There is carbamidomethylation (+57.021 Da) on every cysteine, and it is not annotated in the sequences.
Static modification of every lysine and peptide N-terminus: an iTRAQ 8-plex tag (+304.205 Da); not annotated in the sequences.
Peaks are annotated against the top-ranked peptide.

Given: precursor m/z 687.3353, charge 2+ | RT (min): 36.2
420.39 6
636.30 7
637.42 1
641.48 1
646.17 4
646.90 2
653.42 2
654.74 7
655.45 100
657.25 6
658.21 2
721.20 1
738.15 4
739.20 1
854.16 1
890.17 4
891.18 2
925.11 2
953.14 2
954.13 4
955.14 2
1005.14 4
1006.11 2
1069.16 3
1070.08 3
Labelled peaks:
b3 636.30
b3 iso1 637.42
y5 738.15
y5 iso1 739.20
b4 854.16
y7 954.13
y7 iso1 955.14
Likeliest peptide: DTDW(+31.99)VM(+15.99)VR
Estimated confidence: about even
Observed mass: 1372.656 Da

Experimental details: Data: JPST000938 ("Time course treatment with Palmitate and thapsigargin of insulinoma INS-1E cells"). The sample was prepared from Rattus rattus. Conditions of this sample: material: INS-1E insulinoma cells; strain: INS-1E. Proteins were proteolysed with trypsin. Recorded with CID fragmentation (instrument: LTQ Orbitrap Velos). Fragment m/z values are accurate only to about 0.5.